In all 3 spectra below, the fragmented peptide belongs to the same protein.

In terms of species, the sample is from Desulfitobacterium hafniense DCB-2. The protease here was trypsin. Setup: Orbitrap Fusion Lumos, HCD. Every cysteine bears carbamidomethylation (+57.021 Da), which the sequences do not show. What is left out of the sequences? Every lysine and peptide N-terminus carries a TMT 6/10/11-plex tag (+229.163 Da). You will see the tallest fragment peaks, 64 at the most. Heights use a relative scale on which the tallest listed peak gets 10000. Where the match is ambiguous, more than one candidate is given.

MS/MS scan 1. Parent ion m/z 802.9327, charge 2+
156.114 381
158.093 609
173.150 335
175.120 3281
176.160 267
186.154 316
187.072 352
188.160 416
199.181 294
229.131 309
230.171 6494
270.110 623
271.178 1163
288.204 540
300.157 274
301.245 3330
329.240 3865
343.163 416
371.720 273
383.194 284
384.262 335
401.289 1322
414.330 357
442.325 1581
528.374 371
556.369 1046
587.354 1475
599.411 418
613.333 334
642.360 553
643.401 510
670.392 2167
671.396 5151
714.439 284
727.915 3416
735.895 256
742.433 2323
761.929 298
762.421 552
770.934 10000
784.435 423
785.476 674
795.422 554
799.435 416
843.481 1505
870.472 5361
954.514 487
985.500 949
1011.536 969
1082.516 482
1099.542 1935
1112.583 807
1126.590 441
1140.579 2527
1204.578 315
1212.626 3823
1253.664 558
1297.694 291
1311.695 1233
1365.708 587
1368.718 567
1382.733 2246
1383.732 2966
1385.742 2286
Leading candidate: VLNDAEM(+15.99)GEILR (high)
Peak annotations: y1-NH3 at 158.09; y1 at 175.12; whole tag at 230.17; y2-NH3 at 271.18; y2 at 288.20; internal GEI at 300.16; a1 at 301.25; b1 at 329.24; internal LND at 343.16; y3-NH3 at 384.26; y3 at 401.29; a2 at 414.33; b2 at 442.33; a3 at 528.37; b3 at 556.37; y5 at 587.35; a4 at 643.40; y6-CH4SO at 670.39; b4 at 671.40; a5 at 714.44; b5 at 742.43; parent-CH4SO^2+ at 770.93; y7-CH4SO at 799.44; y8-CH4SO at 870.47; b7-CH4SO at 954.51; y9-CH4SO at 985.50; b8-CH4SO at 1011.54; y10-CH4SO at 1099.54; b9-CH4SO at 1140.58; b9 at 1204.58; y11-CH4SO at 1212.63; b10-CH4SO at 1253.66

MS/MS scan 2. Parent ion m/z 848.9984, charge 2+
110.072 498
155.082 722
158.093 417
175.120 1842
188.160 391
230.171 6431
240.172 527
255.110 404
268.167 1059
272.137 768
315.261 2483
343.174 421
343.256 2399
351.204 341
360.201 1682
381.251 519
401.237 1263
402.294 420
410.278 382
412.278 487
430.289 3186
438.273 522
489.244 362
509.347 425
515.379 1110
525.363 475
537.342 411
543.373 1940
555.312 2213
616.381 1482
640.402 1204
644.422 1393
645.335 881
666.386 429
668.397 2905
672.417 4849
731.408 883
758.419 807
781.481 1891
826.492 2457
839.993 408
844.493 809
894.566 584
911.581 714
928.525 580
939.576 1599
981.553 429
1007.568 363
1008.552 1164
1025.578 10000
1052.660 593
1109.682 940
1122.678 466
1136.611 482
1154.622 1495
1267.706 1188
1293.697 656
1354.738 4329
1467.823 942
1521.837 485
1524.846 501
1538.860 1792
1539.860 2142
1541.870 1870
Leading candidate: ISLEPGILGVEANR (high)
Peak annotations: internal PG at 155.08; y1-NH3 at 158.09; y1 at 175.12; whole tag at 230.17; internal PGI at 268.17; y2-NH3 at 272.14; a1 at 315.26; y3-NH3 at 343.17; b1 at 343.26; y3 at 360.20; internal PGIL at 381.25; a2 at 402.29; b2-H2O at 412.28; b2 at 430.29; internal PGILG at 438.27; y4 at 489.24; a3 at 515.38; b3-H2O at 525.36; internal PGILGV at 537.34; b3 at 543.37; a4 at 644.42; y6 at 645.34; b4 at 672.42; y7 at 758.42; b6 at 826.49; parent-H2O^2+ at 839.99; a7 at 911.58; y9 at 928.53; b7 at 939.58; y10-H2O at 1007.57; y10-NH3 at 1008.55; y10 at 1025.58; b8 at 1052.66; b9 at 1109.68; y11-H2O at 1136.61; y11 at 1154.62; y12 at 1267.71; y13 at 1354.74

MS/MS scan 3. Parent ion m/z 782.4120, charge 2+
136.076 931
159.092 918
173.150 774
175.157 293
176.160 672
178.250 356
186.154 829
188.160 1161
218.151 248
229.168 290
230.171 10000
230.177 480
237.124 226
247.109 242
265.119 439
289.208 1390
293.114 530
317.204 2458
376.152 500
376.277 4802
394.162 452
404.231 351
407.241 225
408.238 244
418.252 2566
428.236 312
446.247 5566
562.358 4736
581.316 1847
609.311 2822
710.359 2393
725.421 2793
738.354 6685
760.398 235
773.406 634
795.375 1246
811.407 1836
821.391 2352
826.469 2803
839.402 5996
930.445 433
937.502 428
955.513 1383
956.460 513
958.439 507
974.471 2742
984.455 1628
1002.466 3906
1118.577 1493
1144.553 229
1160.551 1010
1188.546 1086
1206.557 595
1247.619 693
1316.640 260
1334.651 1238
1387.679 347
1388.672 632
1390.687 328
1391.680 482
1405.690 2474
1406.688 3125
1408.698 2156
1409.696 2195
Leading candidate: SEYETYWK (high)
Peak annotations: Imm-Y at 136.08; Imm-W at 159.09; whole tag at 230.17; internal TY-CO at 237.12; internal TY-H2O at 247.11; internal TY at 265.12; a1 at 289.21; internal EY at 293.11; b1 at 317.20; internal YET-H2O at 376.15; y1 at 376.28; internal YET at 394.16; a2 at 418.25; b2-H2O at 428.24; b2 at 446.25; y2 at 562.36; a3 at 581.32; b3 at 609.31; a4 at 710.36; y3 at 725.42; b4 at 738.35; parent-H2O^2+ at 773.41; a5 at 811.41; b5-H2O at 821.39; y4 at 826.47; b5 at 839.40; y5-H2O at 937.50; y5 at 955.51; a6 at 974.47; b6-H2O at 984.46; b6 at 1002.47; y6 at 1118.58; a7 at 1160.55; b7 at 1188.55; y7 at 1247.62

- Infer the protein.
  D-lactate dehydrogenase (cytochrome) (Dhaf_3228, B8G1J4).

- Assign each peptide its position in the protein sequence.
  VLNDAEMGEILR (80-91), ISLEPGILGVEANR (138-151), SEYETYWK (400-407).

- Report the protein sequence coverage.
  3% of the sequence (34 out of 978 residues).